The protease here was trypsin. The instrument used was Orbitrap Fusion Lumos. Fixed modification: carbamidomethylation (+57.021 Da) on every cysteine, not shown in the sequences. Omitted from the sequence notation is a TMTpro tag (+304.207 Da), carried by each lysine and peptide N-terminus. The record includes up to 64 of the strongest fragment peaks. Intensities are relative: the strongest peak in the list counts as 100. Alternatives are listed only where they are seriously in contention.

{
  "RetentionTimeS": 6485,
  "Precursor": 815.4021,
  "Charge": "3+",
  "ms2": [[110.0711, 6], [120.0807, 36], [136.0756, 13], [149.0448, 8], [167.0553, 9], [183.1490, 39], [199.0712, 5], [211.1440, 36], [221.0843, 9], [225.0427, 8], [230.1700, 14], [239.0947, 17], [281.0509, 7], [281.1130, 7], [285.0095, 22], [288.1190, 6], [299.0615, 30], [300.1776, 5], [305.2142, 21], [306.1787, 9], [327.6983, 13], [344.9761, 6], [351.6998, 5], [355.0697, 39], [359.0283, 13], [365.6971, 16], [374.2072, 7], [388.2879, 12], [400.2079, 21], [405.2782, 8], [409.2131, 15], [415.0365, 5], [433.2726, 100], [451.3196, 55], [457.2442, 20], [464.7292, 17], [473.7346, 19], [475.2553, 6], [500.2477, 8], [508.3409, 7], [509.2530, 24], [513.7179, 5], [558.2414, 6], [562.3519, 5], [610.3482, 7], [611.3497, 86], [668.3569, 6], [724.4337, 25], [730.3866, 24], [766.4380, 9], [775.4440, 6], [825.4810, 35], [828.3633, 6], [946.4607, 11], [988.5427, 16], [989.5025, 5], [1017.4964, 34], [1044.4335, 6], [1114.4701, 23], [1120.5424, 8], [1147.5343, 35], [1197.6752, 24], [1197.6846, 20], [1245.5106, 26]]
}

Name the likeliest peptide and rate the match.
QPS(+79.97)MSEAMPLYTLCK
Posterior probability: 99%

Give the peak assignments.
y1 at 451.3196; y2 at 611.3497; y2^2+ at 306.1787; y3 at 724.4337; y4 at 825.4810; y5 at 988.5427; b1 at 433.2726; b4 at 828.3633; b6 at 1044.4335; b4-H3PO4 at 730.3866; b6-H3PO4 at 946.4607; b7-H3PO4 at 1017.4964; a1 at 405.2782; int. SEA at 288.1190; int. PLY at 374.2072; int. PLYT at 475.2553; immonium Y at 136.0756; whole tag at 305.2142

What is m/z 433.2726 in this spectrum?
That peak, m/z 433.2726, is b1: the first residue (Q), charge 1+.

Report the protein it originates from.
RNA polymerase II subunit A C-terminal domain phosphatase (Ctdp1, Q7TSG2), residues 828 to 842.

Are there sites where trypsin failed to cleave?
Zero missed sites.

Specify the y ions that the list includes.
y1, y2, y3, y4 and y5.